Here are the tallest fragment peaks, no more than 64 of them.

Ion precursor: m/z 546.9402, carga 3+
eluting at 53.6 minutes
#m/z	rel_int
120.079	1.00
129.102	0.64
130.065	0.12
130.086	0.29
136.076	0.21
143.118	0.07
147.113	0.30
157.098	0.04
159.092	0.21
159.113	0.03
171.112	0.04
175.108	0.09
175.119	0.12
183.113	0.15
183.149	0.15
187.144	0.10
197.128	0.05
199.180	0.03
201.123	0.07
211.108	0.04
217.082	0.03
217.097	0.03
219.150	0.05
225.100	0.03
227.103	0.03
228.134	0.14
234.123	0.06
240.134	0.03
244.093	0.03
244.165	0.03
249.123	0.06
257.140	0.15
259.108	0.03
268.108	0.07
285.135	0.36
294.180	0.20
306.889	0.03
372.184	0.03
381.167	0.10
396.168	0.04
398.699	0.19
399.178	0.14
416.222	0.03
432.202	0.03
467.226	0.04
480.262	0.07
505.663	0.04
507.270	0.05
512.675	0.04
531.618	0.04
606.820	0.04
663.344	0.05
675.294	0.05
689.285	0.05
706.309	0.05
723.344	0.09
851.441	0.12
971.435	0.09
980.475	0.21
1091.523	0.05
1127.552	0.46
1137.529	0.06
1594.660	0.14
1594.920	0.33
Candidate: INFHFEKNEWFK
Confidence: secure, 99%
Close rivals: n/a
Modified residues: none | Elemental formula: C80H107N19O19 | Intensity explained: 58% | Bonds covered: 8 of 11 | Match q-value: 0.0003 | Residues whose order the peaks leave open: I1-N2, F3-H4, N8-E9
Fragment ions: 120.079 = imm(F), 129.102 = y1-18, 130.086 = y1-17, 147.113 = y1, 159.092 = imm(W), 211.108 = b2-17, 228.134 = b2, 244.093 = NE internal, 257.140 = FH-28 internal, 285.135 = FH internal, 294.180 = y2, 399.178 = NFH internal, 432.202 = FHF internal, 480.262 = y3, 723.344 = y5, 851.441 = y6, 980.475 = y7, 1127.552 = y8

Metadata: Source organism: Schistosoma mansoni. Conditions of this sample: material: esophageal fragment; time: adult, 45 days after mouse infection. Digestion of the proteins employed trypsin.